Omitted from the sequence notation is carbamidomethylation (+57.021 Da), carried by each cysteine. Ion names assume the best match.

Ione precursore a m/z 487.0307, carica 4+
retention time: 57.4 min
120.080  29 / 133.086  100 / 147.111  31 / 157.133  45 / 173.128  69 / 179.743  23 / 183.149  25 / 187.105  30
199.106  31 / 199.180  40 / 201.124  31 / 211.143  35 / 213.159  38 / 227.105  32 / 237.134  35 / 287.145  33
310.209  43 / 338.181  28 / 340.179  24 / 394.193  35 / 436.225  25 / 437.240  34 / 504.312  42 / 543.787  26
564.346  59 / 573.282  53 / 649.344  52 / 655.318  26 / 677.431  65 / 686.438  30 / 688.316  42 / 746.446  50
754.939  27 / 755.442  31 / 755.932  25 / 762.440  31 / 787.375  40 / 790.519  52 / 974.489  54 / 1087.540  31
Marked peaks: [(436.225, "y3"), (573.282, "y4"), (287.145, "y4++"), (688.316, "y5"), (787.375, "y6"), (394.193, "y6++"), (543.787, "y9++"), (754.939, "y13++"), (201.124, "b2"), (437.240, "b4"), (746.446, "b7"), (755.442, "b14++"), (173.128, "a2"), (310.209, "int. PLV"), (338.181, "int. TVH"), (120.080, "F immonium")]
Putative peptide: VTVHPLVLLSVVDHFNR
Conf.: confident, 99%
Molecular formula: C90H145N25O23
Monoisotopic mass: 1944.0945 Da
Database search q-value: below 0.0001
Source protein: 26S proteasome non-ATPase regulatory subunit 7 (rpn-8, O61792)
Location: 41-57
Species: Caenorhabditis elegans

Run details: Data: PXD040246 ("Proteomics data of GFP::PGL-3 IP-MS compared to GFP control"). Organism: Caenorhabditis elegans. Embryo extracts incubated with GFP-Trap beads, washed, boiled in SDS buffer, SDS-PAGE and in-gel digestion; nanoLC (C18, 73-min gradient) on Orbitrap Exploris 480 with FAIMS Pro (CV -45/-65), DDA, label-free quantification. The sample: material: embryos; treatment: heat stress (26 °C); extract: GFP-Trap immunoprecipitation. Digestion: trypsin. Recorded with HCD fragmentation (instrument: Orbitrap Exploris 480).